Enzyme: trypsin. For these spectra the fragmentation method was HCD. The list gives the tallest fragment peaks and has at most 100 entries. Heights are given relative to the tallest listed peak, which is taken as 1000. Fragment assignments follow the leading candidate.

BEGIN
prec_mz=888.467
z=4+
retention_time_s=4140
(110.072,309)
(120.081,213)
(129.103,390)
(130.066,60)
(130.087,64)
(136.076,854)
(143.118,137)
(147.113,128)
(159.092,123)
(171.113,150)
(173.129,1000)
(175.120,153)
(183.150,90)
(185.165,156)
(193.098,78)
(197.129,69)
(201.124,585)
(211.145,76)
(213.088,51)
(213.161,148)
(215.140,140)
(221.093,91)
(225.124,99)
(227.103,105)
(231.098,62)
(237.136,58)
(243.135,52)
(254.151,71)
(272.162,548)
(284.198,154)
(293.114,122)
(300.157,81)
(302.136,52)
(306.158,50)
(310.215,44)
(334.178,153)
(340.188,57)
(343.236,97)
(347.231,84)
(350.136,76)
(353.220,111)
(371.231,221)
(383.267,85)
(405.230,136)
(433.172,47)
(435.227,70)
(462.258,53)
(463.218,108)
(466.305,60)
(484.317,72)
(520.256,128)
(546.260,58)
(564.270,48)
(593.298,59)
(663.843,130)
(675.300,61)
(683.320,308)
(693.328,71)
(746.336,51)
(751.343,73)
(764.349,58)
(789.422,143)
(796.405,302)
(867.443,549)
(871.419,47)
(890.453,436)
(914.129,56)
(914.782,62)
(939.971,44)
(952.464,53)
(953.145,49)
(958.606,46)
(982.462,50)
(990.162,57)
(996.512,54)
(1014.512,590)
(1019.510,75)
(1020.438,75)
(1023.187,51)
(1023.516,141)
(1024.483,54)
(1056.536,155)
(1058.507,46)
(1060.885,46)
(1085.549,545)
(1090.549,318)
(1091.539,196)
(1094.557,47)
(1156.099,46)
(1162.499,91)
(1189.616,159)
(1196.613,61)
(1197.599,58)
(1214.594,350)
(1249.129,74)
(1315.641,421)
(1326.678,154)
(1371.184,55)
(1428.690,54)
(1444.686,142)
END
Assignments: 147.11 y1 +K | 347.23 y3 +SL | 462.26 y4 +D | 593.30 y5 +M | 789.42 y7 +PV | 1019.51 y9 +ET | 1090.55 y10 +A | 1189.62 y11 +V | 1326.68 y12 +H | 663.84 y12++ | 1156.10 y21++ | 1249.13 y23++ +GE | 914.13 y25+++ +GW | 952.46 y26+++ +D | 990.16 y27+++ +L | 1023.19 y28+++ +V | 1060.89 y29+++ +I | 201.12 b2 +TV | 272.16 b3 +A | 371.23 b4 +V | 484.32 b5 +I | 129.10 y1-H2O | 130.09 y1-NH3 | 254.15 b3-H2O | 353.22 b4-H2O | 466.31 b5-H2O | 173.13 a2 | 343.24 a4 | 284.20 int. AVI | 300.16 int. VAE | 302.14 int. AET | 383.27 int. VAVI | 110.07 imm(H) | 120.08 imm(F) | 159.09 imm(W) | 1023.52 y28+++ isotope
Assignment: TVAVIVLDGWGEAKPNEFNAIHVAETPVMDSLK - very likely
Modified residues: none
Molecular formula: C160H252N40O49S
Bonds covered: 18 of 32
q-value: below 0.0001
Neutral mass: 3549.839 Da
Likely also present: LGYETEAFAIYDVMR [z=2] - 171.11 b2 | 175.12 y1 | 334.18 b3 | 405.23 y3 | 463.22 b4 | 520.26 y4 | 564.27 b5 | 683.32 y5 | 764.35 b7 | 796.41 y6 | 867.44 y7 | 982.46 b9 | 1014.51 y8 | 1085.55 y9 | 1214.59 y10 | 1315.64 y11 | 1444.69 y12